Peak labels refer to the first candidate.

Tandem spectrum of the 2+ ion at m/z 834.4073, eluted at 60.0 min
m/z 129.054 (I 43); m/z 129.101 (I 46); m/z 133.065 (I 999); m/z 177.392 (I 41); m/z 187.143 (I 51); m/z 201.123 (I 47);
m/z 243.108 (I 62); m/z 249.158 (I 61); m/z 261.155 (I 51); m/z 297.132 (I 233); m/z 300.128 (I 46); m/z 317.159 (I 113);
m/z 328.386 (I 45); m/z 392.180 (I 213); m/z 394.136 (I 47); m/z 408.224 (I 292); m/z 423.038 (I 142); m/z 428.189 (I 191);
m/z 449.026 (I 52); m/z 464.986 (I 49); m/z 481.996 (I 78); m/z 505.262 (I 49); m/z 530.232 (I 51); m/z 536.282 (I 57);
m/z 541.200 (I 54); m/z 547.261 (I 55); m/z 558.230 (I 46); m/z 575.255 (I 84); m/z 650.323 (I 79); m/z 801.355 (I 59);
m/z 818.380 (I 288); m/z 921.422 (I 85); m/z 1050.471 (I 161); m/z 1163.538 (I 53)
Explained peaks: 921.422: y9+, 1050.471: y10+ +E, 1163.538: y11+ +L, 392.180: b3+ +IYD, 505.262: b4+ +L, 249.158: a2+
Top hit: IYDLLESGLEESGSR, 90%
Modifications: none | Molecular formula: C71H114N18O28 | Calculated mass: 1666.8050 Da | Error: -3.0 ppm | Matched intensity: 15% | From protein: Kinesin-like protein KIP2 (KIP2, P28743) | Protein positions: 258-272

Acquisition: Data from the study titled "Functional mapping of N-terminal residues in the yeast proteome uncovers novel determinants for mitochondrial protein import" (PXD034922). The sample was prepared from Saccharomyces cerevisiae. Sample details: strain: BY4741; material: cells; genotype: MAK3-protein A tagged; treatment: bait Mak3p (NatC); extract: IgG affinity purification of translating ribosomes (sel-TRAP). Proteins were proteolysed with trypsin. MS/MS on Q Exactive, fragmentation by HCD.